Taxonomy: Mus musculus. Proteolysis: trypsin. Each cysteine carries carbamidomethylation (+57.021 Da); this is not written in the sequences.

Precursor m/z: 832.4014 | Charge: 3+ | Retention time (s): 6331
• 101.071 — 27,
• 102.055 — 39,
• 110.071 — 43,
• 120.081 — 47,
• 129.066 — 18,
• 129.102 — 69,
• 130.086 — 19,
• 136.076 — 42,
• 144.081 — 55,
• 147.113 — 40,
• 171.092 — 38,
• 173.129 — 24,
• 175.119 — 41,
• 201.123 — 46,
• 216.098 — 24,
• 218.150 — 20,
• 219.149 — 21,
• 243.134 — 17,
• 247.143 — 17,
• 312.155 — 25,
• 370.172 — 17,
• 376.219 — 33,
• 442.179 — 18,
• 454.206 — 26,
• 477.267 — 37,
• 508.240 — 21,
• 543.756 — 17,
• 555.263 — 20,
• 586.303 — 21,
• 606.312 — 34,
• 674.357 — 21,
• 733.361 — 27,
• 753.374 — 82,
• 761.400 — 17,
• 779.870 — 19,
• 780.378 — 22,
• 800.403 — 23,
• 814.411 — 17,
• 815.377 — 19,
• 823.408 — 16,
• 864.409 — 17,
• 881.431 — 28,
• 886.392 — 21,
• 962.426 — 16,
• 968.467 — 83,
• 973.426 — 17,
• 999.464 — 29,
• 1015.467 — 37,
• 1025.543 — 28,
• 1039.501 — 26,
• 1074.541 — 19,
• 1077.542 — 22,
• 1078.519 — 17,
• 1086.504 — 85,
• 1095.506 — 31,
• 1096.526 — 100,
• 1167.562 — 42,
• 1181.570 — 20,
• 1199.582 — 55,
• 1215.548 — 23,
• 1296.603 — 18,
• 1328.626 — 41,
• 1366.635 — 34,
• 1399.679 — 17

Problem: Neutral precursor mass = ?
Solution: Take the m/z, subtract 1.00728, multiply what remains by 3, and you get 2494.182 Da.

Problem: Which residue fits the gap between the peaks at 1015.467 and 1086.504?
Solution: Peak-to-peak difference 71.037; matches alanine (A), residue mass 71.037.

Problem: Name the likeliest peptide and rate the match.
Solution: LSELDDRADALQ[Deamidated]AGASQFETSAAK (99%)

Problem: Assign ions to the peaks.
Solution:
  147.113 y_1
  218.150 y_2
  376.219 y_4
  477.267 y_5
  606.312 y_6
  753.374 y_7
  881.431 y_8
  968.467 y_9
  1039.501 y_10
  1096.526 y_11
  1167.562 y_12
  1296.603 y_13
  201.123 b_2
  1015.467 b_9
  508.240 b_9(2+)
  1086.504 b_10
  543.756 b_10(2+)
  1199.582 b_11
  1328.626 b_12
  1399.679 b_13
  129.102 y_1-H2O
  130.086 y_1-NH3
  864.409 y_8-NH3
  1078.519 y_11-H2O
  312.155 b_3-H2O
  1181.570 b_11-H2O
  173.129 a_2
  129.066 int(AG)
  216.098 int(SQ)
  243.134 int(EL)
  101.071 immonium Q
  102.055 immonium E
  120.081 immonium F

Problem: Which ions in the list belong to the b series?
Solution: b2, b9, b10, b11, b12 and b13.